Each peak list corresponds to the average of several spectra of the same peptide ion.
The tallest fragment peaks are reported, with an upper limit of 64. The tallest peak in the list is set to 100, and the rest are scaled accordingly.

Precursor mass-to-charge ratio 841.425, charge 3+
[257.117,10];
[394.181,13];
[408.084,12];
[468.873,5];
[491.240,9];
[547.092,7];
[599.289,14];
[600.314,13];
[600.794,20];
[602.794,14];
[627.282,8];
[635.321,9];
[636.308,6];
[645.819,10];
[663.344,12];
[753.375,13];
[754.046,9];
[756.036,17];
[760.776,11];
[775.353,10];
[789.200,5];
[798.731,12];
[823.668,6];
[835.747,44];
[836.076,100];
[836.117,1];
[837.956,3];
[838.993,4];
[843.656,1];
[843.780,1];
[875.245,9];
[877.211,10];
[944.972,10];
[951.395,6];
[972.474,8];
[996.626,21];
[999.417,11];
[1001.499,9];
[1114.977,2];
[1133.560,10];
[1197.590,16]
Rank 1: QQHQLPQLSHQPQQPQQQSTR
Assignment confidence: fairly confident, 90%
Cleavages seen: 9 of 20
Residues the ladder does not order: Q4-L5, P6-L8, S9-H10, P12-Q13, Q14-Q17, Q18-R21
Matched peaks: 836.076: precursor-17^3 M+1, 835.747: precursor-17^3, 756.036: y19^3, 1197.590: b10, 599.289: b10^2, 394.181: b3, 798.731: y20^3, 663.344: b11^2, 1133.560: y19^2, 257.117: b2, 775.353: y13^2, 635.321: b5, 491.240: y4, 972.474: y8

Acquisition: The sample originates from Zea mays. Frag. method: CID.